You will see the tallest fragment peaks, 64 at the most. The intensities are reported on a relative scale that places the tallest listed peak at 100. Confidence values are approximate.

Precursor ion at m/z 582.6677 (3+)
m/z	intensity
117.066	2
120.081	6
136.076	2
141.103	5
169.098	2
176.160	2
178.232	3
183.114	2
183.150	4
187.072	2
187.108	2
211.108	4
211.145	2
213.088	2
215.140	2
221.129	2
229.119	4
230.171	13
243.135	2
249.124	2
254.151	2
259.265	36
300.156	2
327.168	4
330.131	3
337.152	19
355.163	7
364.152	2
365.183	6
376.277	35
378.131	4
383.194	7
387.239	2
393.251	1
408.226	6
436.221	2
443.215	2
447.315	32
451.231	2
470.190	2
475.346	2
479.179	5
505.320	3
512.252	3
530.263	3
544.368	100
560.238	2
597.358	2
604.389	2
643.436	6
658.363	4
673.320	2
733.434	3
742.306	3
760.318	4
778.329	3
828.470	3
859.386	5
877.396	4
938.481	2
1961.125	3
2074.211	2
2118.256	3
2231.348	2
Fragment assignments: 376.277: y(1), 447.315: y(2), 544.368: y(3), 643.436: y(4), 187.072: b(2), 300.156: b(3), 778.329: b(7), 877.396: b(8), 383.194: b(4)-H2O, 530.263: b(5)-H2O, 760.318: b(7)-H2O, 859.386: b(8)-H2O, 141.103: int. PA-CO, 169.098: int. PA, 215.140: int. LT, 221.129: int. TF-CO, 249.124: int. TF, 330.131: int. DDV, 364.152: int. TFD, 378.131: int. FDD, 443.215: int. DDVL, 479.179: int. TFDD, 120.081: imm(F), 230.171: whole tag
Proposed peptide: EGLTFDDVLLVPAK[+229.1629]
Match confidence: 99%
Could also be: none
Formula: C78[13C]4H133N16[15N]O24
Calculated mass: 1744.9814 Da
Mass error: -0.1 ppm
Share of listed intensity explained: 61%
Cleavages seen: 8 of 13
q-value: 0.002
Protein: Inosine-5'-monophosphate dehydrogenase (guaB, P21879)
Protein's organism: Bacillus subtilis
Observed mass: 1744.981 Da
Stretches of unproven order: E1-G2, T4-D7

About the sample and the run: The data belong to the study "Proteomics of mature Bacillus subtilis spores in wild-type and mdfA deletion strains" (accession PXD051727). The sample was sourced from Bacillus subtilis PY79. Conditions of this sample: strain: PY79; material: mature spores; extract: high pH reversed-phase peptide fraction; fraction: 3. Digestion of the proteins employed trypsin. Acquired on Orbitrap Fusion.